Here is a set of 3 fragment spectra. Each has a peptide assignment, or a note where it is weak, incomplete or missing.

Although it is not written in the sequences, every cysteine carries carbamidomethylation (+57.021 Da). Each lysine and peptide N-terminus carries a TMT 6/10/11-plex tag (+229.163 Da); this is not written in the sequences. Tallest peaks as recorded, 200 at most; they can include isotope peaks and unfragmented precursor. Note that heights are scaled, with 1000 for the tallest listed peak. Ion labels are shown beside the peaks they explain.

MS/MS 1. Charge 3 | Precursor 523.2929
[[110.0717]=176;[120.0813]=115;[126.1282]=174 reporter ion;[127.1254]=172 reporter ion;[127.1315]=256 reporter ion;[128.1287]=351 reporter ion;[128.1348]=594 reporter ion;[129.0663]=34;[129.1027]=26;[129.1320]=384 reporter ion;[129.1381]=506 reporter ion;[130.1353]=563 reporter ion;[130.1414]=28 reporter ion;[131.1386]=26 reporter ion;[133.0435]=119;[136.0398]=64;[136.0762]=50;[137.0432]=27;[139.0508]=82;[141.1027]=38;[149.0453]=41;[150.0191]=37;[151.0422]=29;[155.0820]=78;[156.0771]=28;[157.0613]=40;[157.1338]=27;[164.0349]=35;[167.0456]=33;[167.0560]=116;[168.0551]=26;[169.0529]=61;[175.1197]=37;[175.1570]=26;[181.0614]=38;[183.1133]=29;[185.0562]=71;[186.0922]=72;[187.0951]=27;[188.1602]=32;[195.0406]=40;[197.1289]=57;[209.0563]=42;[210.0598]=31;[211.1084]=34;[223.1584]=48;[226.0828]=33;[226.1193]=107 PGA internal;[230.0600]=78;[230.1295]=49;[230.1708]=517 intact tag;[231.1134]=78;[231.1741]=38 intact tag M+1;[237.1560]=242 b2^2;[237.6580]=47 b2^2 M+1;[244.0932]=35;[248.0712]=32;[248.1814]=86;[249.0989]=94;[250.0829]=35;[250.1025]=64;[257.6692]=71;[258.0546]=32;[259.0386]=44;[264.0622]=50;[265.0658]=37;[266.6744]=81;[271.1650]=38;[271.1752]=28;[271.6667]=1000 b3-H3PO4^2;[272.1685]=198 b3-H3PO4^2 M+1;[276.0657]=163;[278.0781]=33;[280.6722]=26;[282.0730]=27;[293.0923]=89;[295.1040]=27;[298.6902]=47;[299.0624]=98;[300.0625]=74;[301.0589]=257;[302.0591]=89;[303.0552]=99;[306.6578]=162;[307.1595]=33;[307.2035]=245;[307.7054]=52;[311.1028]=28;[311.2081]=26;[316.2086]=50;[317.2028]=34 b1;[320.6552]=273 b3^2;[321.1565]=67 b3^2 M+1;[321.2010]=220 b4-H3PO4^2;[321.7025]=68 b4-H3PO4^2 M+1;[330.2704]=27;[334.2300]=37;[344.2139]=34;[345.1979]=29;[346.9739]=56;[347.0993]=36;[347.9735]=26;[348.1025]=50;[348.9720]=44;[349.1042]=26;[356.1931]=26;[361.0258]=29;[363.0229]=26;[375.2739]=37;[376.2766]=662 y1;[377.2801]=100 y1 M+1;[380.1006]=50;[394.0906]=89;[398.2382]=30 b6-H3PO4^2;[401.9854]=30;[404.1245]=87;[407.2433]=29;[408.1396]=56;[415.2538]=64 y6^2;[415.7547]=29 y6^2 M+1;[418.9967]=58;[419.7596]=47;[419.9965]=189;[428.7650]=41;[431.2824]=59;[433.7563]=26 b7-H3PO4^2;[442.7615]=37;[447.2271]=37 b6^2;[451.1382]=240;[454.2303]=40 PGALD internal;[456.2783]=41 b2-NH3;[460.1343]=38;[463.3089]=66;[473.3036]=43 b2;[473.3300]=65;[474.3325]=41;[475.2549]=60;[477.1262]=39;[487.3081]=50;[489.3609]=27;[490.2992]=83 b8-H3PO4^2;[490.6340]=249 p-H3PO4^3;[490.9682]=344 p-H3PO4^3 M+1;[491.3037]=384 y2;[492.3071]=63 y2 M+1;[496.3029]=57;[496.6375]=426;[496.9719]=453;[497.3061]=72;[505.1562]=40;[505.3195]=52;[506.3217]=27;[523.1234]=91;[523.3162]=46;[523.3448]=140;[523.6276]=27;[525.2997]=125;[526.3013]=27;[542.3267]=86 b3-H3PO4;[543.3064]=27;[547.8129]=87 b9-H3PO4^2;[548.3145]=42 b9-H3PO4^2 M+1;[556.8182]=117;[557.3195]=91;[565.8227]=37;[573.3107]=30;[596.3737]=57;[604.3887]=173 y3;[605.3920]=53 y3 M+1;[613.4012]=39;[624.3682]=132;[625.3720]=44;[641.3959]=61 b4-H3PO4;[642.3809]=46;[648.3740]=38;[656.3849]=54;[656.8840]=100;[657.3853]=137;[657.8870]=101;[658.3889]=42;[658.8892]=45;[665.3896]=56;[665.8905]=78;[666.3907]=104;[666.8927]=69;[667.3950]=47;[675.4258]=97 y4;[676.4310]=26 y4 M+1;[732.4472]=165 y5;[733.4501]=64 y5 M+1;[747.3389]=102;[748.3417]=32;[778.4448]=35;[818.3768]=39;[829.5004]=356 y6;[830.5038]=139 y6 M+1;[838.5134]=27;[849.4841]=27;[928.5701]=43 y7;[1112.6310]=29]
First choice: SRS(ph)VPGALDK
Est. probability: 99%
Modifications: phosphorylation on S3
From protein: Synaptotagmin-like protein 5 (Sytl5, Q80T23)

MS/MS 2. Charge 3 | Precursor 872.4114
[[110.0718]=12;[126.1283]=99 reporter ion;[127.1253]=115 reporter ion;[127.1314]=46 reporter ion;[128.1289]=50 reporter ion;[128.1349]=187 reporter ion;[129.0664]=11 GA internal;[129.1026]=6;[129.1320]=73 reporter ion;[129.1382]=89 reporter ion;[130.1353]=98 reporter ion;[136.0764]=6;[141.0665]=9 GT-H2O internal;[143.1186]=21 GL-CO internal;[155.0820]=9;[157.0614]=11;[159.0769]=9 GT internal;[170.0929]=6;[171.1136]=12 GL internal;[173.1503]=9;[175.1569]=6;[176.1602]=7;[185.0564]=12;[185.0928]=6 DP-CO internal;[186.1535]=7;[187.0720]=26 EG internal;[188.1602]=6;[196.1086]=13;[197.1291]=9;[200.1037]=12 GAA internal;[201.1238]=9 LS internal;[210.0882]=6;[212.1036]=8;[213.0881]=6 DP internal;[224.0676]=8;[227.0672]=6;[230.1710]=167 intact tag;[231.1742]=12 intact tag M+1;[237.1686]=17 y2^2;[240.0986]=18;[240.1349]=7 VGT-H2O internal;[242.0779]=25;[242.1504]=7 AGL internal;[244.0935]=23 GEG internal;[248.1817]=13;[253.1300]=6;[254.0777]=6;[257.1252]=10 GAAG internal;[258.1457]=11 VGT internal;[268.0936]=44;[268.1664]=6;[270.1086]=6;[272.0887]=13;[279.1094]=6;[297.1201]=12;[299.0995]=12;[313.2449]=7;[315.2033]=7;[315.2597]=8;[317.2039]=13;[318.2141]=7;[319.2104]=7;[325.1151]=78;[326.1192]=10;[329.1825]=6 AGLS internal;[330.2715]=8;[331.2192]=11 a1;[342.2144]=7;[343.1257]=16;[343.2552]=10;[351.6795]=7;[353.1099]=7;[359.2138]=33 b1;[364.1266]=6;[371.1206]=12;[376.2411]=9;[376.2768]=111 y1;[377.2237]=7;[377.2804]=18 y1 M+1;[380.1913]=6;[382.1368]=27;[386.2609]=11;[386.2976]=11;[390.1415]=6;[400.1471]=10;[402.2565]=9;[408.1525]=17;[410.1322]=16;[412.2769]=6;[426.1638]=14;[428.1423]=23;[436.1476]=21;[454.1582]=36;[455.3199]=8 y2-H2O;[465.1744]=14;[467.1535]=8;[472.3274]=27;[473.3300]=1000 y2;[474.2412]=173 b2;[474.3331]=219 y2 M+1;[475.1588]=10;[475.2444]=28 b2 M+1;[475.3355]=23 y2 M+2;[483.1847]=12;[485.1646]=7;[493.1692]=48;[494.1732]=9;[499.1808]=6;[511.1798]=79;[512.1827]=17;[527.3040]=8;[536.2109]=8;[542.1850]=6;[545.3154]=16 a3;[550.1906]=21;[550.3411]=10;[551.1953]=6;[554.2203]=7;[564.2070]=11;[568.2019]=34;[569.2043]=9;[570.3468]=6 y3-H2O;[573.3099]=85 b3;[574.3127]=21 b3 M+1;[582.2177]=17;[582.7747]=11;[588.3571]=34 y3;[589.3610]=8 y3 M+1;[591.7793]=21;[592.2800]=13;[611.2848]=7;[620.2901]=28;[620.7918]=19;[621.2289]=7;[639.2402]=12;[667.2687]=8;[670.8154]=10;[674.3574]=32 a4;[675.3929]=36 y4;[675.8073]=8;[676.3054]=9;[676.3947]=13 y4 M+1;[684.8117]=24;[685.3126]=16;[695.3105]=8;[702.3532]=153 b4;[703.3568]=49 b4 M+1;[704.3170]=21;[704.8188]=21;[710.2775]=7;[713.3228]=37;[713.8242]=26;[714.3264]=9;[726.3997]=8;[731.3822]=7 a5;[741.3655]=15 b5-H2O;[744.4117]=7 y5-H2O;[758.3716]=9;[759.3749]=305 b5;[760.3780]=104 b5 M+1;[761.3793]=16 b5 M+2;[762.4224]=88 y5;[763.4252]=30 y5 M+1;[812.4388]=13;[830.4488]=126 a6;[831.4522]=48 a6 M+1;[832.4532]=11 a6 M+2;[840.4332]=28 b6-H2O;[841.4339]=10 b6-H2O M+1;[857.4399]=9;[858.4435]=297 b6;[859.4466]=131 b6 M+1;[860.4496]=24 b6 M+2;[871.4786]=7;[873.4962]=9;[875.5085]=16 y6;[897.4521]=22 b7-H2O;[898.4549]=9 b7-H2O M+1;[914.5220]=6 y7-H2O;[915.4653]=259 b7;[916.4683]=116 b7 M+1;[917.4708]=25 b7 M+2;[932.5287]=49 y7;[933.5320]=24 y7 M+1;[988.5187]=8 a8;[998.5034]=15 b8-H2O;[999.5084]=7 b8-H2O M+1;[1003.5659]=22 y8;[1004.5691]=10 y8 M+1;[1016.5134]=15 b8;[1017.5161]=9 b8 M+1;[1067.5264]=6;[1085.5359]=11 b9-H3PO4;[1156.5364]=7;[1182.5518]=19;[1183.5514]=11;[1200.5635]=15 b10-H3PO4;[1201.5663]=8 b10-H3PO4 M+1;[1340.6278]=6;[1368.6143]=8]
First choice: EDVEGVGTS(ph)DGEGAAGLSSDPK
Est. probability: 95%
Next best: EDVEGVGT(ph)SDGEGAAGLSSDPK (prob. 5%)
Modifications: phosphorylation on S9
From protein: Anaphase-promoting complex subunit CDC26 (Cdc26, Q99JP4)

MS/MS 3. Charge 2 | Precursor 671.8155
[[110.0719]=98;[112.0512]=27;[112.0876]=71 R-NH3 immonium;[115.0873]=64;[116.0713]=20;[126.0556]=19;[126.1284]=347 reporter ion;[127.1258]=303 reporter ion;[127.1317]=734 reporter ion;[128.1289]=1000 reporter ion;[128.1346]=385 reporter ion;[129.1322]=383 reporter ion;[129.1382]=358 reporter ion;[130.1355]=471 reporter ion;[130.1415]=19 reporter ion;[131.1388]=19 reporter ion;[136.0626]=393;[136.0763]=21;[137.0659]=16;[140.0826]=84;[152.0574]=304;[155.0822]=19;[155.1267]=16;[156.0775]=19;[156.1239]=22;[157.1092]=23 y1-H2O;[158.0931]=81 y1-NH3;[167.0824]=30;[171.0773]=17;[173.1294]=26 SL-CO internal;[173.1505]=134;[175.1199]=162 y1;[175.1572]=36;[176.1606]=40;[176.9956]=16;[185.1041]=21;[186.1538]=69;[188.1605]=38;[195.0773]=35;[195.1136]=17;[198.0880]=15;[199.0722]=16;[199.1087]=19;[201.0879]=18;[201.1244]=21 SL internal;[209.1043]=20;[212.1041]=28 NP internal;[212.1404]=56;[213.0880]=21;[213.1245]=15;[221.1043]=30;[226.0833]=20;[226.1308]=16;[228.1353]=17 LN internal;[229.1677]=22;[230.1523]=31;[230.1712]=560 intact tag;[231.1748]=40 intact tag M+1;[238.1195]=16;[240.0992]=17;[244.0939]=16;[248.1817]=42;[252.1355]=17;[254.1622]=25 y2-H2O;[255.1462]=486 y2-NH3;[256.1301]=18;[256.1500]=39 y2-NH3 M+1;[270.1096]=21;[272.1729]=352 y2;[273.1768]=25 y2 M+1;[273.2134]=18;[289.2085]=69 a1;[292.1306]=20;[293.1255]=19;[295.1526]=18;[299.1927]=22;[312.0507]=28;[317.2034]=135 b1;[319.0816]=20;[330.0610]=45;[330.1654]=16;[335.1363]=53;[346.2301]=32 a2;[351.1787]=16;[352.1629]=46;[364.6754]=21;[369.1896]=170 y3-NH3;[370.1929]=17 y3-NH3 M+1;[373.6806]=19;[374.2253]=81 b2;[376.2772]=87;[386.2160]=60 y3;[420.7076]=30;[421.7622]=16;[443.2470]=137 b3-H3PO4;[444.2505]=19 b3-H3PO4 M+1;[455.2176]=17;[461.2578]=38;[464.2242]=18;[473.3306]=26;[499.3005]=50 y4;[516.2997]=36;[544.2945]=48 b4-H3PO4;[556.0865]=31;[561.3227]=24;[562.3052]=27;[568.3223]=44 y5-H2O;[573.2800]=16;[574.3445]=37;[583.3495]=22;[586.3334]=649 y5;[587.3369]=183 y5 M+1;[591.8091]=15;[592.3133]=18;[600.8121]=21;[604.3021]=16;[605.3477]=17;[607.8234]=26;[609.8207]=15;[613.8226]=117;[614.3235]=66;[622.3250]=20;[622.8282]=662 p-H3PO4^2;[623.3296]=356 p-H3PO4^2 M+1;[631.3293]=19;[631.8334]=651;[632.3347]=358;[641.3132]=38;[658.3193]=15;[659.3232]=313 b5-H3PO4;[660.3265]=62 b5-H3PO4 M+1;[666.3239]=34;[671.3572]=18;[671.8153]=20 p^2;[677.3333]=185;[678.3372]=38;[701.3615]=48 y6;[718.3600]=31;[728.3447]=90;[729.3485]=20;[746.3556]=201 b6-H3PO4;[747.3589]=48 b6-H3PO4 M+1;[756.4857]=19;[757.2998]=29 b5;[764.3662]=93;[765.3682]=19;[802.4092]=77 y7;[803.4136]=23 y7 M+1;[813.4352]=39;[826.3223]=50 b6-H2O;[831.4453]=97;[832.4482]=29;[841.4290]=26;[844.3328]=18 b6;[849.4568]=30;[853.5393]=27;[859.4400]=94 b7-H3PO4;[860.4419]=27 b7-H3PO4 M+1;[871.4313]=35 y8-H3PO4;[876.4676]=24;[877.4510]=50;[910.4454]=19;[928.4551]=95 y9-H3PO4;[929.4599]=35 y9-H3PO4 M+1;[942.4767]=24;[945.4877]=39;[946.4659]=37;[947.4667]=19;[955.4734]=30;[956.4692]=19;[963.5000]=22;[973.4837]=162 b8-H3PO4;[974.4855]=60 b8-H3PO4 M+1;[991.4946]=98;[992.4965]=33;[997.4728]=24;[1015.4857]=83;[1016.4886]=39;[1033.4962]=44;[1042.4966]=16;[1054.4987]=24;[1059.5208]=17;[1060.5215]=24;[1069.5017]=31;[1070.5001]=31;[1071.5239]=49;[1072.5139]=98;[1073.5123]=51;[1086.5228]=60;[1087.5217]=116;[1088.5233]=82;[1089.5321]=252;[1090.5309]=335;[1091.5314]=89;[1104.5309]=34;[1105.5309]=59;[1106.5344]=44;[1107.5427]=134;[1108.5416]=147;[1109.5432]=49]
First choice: SGS(ph)TDSLNPR
Est. probability: 80%
Next best: SGST(ph)DSLNPR (prob. 15%)
From protein: Conserved oligomeric Golgi complex subunit 3 (Cog3, Q8CI04)

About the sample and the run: Organism of origin: Mus musculus.